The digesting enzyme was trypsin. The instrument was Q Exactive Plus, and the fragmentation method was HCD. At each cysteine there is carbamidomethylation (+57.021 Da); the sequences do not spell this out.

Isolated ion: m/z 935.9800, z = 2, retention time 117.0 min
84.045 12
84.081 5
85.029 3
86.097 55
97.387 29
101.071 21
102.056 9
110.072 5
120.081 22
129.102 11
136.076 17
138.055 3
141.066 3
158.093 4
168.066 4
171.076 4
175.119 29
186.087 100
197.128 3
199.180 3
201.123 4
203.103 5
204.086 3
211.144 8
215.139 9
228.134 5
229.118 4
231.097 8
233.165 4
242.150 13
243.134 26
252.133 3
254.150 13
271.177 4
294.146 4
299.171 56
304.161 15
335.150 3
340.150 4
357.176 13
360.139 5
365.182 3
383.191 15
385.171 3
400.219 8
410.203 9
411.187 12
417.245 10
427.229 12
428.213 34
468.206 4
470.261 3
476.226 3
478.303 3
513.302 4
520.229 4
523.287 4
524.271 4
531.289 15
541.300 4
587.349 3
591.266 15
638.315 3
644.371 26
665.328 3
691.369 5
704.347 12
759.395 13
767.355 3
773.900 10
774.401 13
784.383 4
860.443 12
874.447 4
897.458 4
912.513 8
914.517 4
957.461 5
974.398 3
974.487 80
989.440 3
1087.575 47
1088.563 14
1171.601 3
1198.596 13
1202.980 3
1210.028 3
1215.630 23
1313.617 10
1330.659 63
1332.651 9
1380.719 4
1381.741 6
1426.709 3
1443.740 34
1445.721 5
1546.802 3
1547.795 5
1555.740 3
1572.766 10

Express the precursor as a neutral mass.
1869.945 Da, found by subtracting 1.00728 from the m/z and multiplying the difference by 2.

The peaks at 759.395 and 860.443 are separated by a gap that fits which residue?
A gap of 101.048 fits threonine (T), residue mass 101.048.

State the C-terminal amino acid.
R, that is, arginine.

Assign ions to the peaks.
175.119 = y1; 304.161 = y2; 417.245 = y3; 531.289 = y4; 644.371 = y5; 759.395 = y6; 860.443 = y7; 974.487 = y8; 1087.575 = y9; 1215.630 = y10; 1330.659 = y11; 1443.740 = y12; 186.087 = b2; 299.171 = b3; 428.213 = b4; 541.300 = b5; 784.383 = b7; 897.458 = b8; 400.219 = y3-NH3; 957.461 = y8-NH3; 1198.596 = y10-NH3; 1426.709 = y12-NH3; 410.203 = b4-H2O; 411.187 = b4-NH3; 523.287 = b5-H2O; 524.271 = b5-NH3; 638.315 = b6-H2O; 767.355 = b7-NH3; 158.093 = a2; 271.177 = a3; 513.302 = a5; 201.123 = int(ID-CO); 215.139 = int(LQ(deam)-CO); 228.134 = int(NL); 229.118 = int(ID); 242.150 = int(QI); 243.134 = int(LQ(deam)); 357.176 = int(NLQ(deam)); 470.261 = int(NLQ(deam)I); 84.045 = E-H2O immonium; 86.097 = L/I immonium; 101.071 = Q immonium; 102.056 = E immonium

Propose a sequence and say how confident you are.
  ANLQ(deam)IDQINTDLNLER, probability 99%

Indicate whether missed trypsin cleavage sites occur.
It has none.